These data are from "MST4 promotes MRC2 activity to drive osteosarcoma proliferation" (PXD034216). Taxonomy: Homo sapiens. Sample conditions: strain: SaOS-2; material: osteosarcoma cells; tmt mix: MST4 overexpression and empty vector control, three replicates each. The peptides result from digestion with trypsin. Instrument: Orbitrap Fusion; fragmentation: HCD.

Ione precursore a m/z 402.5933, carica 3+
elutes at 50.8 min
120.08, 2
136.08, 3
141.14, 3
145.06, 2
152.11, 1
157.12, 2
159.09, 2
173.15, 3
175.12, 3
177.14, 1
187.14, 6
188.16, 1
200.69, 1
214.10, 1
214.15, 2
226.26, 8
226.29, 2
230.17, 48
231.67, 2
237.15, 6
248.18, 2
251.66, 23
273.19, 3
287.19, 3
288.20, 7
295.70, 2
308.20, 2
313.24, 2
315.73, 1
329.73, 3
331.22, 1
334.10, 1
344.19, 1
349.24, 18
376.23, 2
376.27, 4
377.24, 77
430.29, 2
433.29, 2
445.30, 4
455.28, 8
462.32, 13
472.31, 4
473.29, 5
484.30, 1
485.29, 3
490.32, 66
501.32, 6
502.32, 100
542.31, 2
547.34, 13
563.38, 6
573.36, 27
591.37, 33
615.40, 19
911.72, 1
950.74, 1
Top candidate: (tmt)-FLTLGS(-h2o)K(tmt)
Conf.: very likely
Other possibilities: none
Modifications: a TMT 6/10/11-plex tag on the N-terminus, dehydration on S6 and a TMT 6/10/11-plex tag on K7; Chemical formula: C52[13C]8H98N10[15N]2O13; Intensity explained: 79%; Order not shown by the fragments: none
Marked peaks: y1+ 376.27 | y2+ 445.30 | y3+ 502.32 | y3++ 251.66 | y4+ 615.40 | y4++ 308.20 | b1+ 377.24 | b2+ 490.32 | b3+ 591.37 | y2-H2O++ 214.15 | y3-H2O+ 484.30 | y3-NH3+ 485.29 | b2-H2O+ 472.31 | b3-H2O+ 573.36 | a1+ 349.24 | a2+ 462.32 | a3+ 563.38 | immonium F 120.08 | cleaved tag 230.17